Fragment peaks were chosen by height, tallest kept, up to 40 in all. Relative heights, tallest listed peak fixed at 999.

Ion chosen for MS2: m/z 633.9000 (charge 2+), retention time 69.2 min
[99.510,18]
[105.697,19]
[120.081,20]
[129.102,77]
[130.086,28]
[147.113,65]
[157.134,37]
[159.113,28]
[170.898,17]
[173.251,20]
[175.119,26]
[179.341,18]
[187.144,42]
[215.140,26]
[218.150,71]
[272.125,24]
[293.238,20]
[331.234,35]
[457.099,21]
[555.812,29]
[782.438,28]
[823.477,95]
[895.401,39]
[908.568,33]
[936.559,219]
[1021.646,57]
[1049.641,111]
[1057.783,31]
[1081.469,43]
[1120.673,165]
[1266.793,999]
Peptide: TLAGPRGGLILAK
Assignment confidence: highly likely
Modifications: none
Formula: C57H103N17O15
Precursor error: +2.8 ppm
Cleavages seen: 5 of 12
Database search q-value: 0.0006
Peak annotations:
147.113 → y1
218.150 → y2
331.234 → y3
215.140 → b2
823.477 → b9
936.559 → b10
1049.641 → b11
1120.673 → b12
129.102 → y1-H2O
130.086 → y1-NH3
187.144 → a2
908.568 → a10
1021.646 → a11
1266.793 → precursor

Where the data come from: The sample originates from Salmonella enterica subsp. enterica serovar Typhimurium str. 14028S. The digestion used trypsin. Instrument = Q Exactive.